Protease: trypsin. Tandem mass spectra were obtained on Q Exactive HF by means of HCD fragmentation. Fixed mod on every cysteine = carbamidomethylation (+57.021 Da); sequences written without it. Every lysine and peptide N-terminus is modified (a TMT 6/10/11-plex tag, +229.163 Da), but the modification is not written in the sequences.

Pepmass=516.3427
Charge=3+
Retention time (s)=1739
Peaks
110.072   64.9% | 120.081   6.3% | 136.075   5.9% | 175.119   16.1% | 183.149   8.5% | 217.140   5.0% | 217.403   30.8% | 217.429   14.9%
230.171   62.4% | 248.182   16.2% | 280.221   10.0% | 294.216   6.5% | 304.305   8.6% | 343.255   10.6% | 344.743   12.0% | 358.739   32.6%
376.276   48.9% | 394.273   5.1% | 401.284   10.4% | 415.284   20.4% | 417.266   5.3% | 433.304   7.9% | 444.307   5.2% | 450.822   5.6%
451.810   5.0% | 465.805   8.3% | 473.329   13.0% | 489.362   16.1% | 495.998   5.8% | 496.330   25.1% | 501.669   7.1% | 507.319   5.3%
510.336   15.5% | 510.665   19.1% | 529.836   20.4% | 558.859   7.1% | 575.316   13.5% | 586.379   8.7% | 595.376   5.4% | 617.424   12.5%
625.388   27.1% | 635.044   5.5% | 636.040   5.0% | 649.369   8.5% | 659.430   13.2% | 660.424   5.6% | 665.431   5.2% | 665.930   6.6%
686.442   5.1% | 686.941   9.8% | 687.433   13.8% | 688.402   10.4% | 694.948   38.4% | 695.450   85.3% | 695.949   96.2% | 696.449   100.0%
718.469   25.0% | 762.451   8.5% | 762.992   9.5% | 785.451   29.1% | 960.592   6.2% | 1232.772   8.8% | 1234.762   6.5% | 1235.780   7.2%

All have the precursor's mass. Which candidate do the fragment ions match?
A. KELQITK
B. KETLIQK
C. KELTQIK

C
Totals of matched b and y ions: 7 for A, 7 for B and 11 for C.

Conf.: 0.99
Fragment ions:
- 230.171: intact tag
- 294.216: b1++
- 358.739: b2++
- 376.276: y1+
- 415.284: b3++
- 465.805: b4++
- 489.362: y2+
- 510.336: prec-H2O+++
- 510.665: prec-NH3+++
- 529.836: b5++
- 586.379: b6++
- 617.424: y3+
- 718.469: y4+
- 960.592: y6+